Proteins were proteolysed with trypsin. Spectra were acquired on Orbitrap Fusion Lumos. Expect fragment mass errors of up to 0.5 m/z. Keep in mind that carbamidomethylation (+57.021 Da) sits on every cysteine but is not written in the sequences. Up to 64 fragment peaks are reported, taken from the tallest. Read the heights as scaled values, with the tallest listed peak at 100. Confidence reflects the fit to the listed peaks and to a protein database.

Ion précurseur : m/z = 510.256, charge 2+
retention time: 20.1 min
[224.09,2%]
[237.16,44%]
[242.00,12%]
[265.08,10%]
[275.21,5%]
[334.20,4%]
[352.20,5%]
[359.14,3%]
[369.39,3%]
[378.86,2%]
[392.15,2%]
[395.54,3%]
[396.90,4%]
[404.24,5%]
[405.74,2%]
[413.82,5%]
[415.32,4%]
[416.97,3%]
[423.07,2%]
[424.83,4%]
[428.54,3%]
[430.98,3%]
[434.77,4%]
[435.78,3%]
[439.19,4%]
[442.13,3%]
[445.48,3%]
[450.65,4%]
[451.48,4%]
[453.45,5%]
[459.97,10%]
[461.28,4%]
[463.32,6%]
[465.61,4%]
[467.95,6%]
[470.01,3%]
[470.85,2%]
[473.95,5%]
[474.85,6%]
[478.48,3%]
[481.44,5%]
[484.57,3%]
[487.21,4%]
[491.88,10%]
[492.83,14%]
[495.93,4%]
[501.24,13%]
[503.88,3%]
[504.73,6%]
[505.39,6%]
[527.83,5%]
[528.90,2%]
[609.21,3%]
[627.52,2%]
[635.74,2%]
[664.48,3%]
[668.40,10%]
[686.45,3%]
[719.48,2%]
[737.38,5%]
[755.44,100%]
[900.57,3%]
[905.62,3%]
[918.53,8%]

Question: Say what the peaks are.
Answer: [(275.21, "y2 +KK"), (404.24, "y3 +E"), (505.39, "y4 +T"), (668.40, "y5 +Y"), (755.44, "y6 +S"), (918.53, "y7 +Y"), (459.97, "y7^2+"), (265.08, "b2 +TY"), (352.20, "b3 +S"), (737.38, "y6-H2O"), (900.57, "y7-H2O"), (334.20, "b3-H2O"), (237.16, "a2"), (501.24, "p-H2O^2+")]

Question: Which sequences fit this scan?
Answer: TYSYTEKK, probability 0.99

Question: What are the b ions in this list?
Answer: b2 and b3.

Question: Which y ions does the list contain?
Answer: y2, y3, y4, y5, y6 and y7.

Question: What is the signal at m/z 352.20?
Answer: The peak at m/z 352.20 is the ion b3, which here means the first 3 residues (TYS), charge 1+.